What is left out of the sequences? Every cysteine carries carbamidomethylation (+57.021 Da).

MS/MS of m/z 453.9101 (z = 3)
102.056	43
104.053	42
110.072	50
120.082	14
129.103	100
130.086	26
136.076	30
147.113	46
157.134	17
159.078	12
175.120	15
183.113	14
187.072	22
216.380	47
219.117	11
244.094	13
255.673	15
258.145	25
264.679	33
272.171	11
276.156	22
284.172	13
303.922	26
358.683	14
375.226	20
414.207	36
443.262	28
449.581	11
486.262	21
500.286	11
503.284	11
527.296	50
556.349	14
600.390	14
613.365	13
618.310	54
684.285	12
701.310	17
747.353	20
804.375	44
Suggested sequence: LKGGSLGEN(deam)QVEK
ID confidence: firm, 98%
Other possibilities: n/a
Modified residues: deamidation on N9
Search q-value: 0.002
From protein: Caldesmon 1 (Cald1, E9QA15)
Assignments: 102.056 (imm. E) | 129.103 (y1-18) | 130.086 (y1-17) | 147.113 (y1) | 258.145 (y2-18) | 276.156 (y2) | 375.226 (y3) | 443.262 (b5) | 486.262 (y4-17) | 503.284 (y4) | 556.349 (b6) | 613.365 (b7) | 618.310 (y5) | 747.353 (y6) | 804.375 (y7)

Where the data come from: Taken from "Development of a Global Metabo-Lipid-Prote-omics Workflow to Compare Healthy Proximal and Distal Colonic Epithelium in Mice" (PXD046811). Source organism: Mus musculus. The sample: genotype: wild type; health: healthy. Digestion enzyme: trypsin. Instrument and fragmentation method: Q Exactive HF-X, HCD.